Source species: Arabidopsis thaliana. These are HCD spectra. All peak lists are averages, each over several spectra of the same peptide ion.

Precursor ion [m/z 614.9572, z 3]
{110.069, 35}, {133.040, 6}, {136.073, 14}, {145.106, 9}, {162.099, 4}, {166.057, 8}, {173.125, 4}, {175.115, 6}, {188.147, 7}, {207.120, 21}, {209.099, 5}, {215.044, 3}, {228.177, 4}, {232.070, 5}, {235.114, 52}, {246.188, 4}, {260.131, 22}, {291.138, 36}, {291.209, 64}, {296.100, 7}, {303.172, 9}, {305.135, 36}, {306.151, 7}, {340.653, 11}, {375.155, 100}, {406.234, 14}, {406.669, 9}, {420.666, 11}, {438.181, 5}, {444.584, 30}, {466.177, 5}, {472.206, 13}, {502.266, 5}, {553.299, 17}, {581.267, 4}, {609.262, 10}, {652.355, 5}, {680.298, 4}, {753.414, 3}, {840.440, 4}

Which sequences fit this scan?
(itraq4)-DDPHAC(cam)YSTVFDK(itraq4) - 0.99

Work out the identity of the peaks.
291.209 (y1) | 406.234 (y2) | 553.299 (y3) | 753.414 (y5) | 840.440 (y6) | 260.131 (b1) | 375.155 (b2) | 472.206 (b3) | 609.262 (b4) | 305.135 (b4++) | 680.298 (b5) | 340.653 (b5++) | 420.666 (b6++) | 581.267 (a4) | 207.120 (internal PH-CO) | 209.099 (internal HA) | 232.070 (internal AC(cam)) | 235.114 (internal PH) | 306.151 (internal PHA) | 466.177 (internal PHAC(cam)) | 110.069 (imm. H) | 133.040 (imm. C(cam)) | 136.073 (imm. Y) | 145.106 (intact tag)

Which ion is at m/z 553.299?
The ion y3 accounts for m/z 553.299: the last 3 residues (FDK), charge 1+.

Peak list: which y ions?
y1, y2, y3, y5 and y6.

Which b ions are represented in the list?
b1, b2, b3, b4, b5 and b6.